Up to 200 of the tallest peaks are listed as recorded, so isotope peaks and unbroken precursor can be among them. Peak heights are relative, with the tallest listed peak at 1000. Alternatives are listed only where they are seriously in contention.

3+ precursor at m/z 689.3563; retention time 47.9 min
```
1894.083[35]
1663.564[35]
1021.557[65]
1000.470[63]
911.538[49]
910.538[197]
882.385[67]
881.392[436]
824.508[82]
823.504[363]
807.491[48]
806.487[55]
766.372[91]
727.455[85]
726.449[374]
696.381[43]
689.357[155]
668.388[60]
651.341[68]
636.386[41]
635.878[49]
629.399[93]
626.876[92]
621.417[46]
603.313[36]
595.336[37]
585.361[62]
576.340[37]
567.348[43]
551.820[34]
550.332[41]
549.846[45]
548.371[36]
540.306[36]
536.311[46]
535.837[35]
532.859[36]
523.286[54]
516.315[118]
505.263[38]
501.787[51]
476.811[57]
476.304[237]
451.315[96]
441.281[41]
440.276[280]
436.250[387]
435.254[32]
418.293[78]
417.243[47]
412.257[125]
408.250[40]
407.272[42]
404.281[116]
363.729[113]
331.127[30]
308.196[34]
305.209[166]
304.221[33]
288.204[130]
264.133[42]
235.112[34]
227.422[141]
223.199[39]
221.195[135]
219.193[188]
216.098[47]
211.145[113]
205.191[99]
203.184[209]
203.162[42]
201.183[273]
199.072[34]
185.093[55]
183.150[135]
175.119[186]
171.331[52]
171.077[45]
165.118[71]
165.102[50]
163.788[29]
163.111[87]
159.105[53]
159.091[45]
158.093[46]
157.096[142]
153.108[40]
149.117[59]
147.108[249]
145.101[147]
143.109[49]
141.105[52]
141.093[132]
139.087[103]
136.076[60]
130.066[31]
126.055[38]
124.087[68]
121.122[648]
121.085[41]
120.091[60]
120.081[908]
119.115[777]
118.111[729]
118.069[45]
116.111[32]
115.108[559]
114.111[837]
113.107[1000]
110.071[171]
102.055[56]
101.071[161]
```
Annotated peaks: 175.119: y_1, 288.204: y_2, 417.243: y_3, 516.315: y_4, 629.399: y_5, 726.449: y_6, 363.729: y_6++, 823.504: y_7, 412.257: y_7++, 910.538: y_8, 436.250: b_1, 523.286: b_2, 651.341: b_3, 766.372: b_4, 881.392: b_5, 158.093: y_1-NH3, 689.357: precursor+++, 308.196: int. PPI, 331.127: int. SQD, 536.311: int. PPIVE, 101.071: Q immonium, 102.055: E immonium, 113.107: tag reporter, 114.111: tag reporter, 115.108: tag reporter, 116.111: tag reporter, 118.111: tag reporter, 119.115: tag reporter, 121.122: tag reporter, 727.455: y_6 M+1, 824.508: y_7 M+1, 911.538: y_8 M+1
Leading candidate: [iTRAQ8plex]-MSQDDFQSPPIVELR (99%)
Modified residues: an iTRAQ 8-plex tag on the N-terminus; Monoisotopic mass: 2065.0457 Da; Precursor mass error: +0.7 ppm; Matched intensity: 54%; Backbone bonds with an ion: 13 of 14

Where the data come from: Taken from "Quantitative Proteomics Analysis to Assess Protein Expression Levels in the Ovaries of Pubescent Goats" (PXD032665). The sample was prepared from Capra hircus. Experimental condition: strain: Anhui white goat; material: ovary; itraq mix: prepubertal and pubertal ovaries. Digestion: trypsin. Instrument for these spectra: Q Exactive HF.